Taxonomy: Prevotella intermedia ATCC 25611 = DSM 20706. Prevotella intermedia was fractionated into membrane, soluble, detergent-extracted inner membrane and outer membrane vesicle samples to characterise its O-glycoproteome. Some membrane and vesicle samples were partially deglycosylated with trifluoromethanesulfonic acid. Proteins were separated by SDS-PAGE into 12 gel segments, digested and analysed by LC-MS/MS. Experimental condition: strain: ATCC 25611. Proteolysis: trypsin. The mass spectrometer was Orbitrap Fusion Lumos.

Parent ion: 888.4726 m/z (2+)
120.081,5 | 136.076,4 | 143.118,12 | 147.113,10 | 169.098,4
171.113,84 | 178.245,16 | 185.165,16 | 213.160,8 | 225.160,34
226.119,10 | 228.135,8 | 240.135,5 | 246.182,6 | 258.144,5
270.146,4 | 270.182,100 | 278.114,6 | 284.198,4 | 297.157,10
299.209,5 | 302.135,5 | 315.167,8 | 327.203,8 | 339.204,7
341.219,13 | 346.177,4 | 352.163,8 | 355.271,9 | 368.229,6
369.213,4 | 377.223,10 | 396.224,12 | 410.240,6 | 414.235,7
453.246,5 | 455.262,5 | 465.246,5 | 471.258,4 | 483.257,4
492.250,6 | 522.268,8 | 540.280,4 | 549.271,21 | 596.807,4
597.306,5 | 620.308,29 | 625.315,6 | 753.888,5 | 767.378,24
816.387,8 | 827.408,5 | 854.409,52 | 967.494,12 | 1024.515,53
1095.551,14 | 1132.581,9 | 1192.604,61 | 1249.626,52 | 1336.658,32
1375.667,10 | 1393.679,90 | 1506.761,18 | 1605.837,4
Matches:
1. VAVIGSGPAGLSFAGDMVK: 99%
Molecular formula: C79H130N20O24S | Calculated mass: 1774.9288 Da | Share of listed intensity explained: 79%
Peaks accounted for:
120.081 → Imm-F
143.118 → a2
147.113 → y1
169.098 → int. PA
171.113 → b2
185.165 → int. VI-CO
213.160 → int. VI
226.119 → int. GPA
240.135 → int. IGS-H2O
246.182 → y2
258.144 → int. IGS
270.182 → b3
284.198 → int. AVI
315.167 → int. IGSG
339.204 → int. PAGL
341.219 → int. AVIG
377.223 → y3
492.250 → y4
549.271 → y5
596.807 → y12^2
597.306 → y12^2 isotope
620.308 → y6
625.315 → y13^2
753.888 → y16^2
767.378 → y7
854.409 → y8
967.494 → y9
1024.515 → y10
1095.551 → y11
1192.604 → y12
1249.626 → y13
1336.658 → y14
1375.667 → y15-H2O
1393.679 → y15
1506.761 → y16
1605.837 → y17